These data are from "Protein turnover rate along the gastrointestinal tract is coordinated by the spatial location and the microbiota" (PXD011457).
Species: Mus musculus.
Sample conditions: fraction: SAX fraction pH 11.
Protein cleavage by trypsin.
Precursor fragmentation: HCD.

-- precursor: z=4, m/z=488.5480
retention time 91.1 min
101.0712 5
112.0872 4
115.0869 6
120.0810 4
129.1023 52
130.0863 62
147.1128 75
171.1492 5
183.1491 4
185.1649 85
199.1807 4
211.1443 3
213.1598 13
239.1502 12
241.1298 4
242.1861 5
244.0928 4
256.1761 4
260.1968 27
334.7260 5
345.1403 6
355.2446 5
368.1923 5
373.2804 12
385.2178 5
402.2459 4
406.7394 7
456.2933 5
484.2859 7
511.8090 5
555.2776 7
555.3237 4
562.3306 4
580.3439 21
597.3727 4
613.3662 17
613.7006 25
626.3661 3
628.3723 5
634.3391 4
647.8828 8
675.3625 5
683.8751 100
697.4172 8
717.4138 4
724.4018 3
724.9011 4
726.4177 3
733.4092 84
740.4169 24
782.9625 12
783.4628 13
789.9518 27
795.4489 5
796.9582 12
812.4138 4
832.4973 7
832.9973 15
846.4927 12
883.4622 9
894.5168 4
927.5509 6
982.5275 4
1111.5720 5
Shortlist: {"LVVREVATRPLTQDLLK": "secure, 99%"}
PTMs: none | Chemical formula: C87H155N25O25 | Mass error: +0.2 ppm | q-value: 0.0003 | Protein match: Villin-1 (Vil1, Q62468) | Location: 265-281 | Taxon: Mus musculus
Assigned peaks: 147.1128 (y1), 260.1968 (y2), 373.2804 (y3), 717.4138 (y6), 927.5509 (y8), 628.3723 (y11^2), 580.3439 (y15^3), 613.3662 (y16^3), 213.1598 (b2), 597.3727 (b5), 789.9518 (b14^2), 846.4927 (b15^2), 129.1023 (y1-H2O), 130.0863 (y1-NH3), 242.1861 (y2-H2O), 894.5168 (b16-NH3^2), 185.1649 (a2), 484.2859 (p-NH3^4), 183.1491 (int PL-CO), 211.1443 (int PL), 244.0928 (int QD), 256.1761 (int VR), 345.1403 (int TQD), 355.2446 (int VVR), 385.2178 (int VRE), 555.2776 (int PLTQD), 101.0712 (Imm-Q), 112.0872 (Imm-R-NH3), 613.7006 (y16^3 13C)